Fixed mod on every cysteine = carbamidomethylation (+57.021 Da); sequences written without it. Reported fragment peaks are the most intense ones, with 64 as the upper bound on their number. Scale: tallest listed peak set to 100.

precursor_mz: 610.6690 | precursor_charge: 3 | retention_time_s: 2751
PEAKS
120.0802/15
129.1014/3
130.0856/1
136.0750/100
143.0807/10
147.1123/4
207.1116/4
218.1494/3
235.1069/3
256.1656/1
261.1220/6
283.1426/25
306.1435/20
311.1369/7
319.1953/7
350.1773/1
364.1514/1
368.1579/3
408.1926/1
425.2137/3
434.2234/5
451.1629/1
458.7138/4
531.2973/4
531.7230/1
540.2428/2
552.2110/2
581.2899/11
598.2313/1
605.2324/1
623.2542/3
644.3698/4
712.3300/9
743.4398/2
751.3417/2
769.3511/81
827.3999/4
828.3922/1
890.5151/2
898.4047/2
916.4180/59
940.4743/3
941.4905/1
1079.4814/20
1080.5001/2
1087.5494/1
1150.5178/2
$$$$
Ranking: {"RVEEAGGQLFVIGGELR": 0.90}
Modified residues: none
Monoisotopic mass: 1828.9795 Da
Error: +3.1 ppm
Cleavages seen: 6 of 16
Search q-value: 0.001
Protein: Protein phosphatase fem-2 (fem-2, P49594)
Organism: Caenorhabditis elegans
Stretches of unproven order: R1-G7, G13-R17
Peak annotations: 120.0802 = b2-NH3^2 | 350.1773 = b7^2 | 531.2973 = y5 | 644.3698 = y6 | 743.4398 = y7 | 827.3999 = b8 | 890.5151 = y8 | 940.4743 = b9 | 1087.5494 = b10

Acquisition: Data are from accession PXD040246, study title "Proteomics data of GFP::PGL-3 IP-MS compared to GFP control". Material from Caenorhabditis elegans was analysed. The sample: material: embryos; treatment: heat stress (26 °C); extract: GFP-Trap immunoprecipitation. Peptides were generated by digestion with trypsin. The measurements used Orbitrap Exploris 480 as the mass spectrometer and HCD for fragmentation.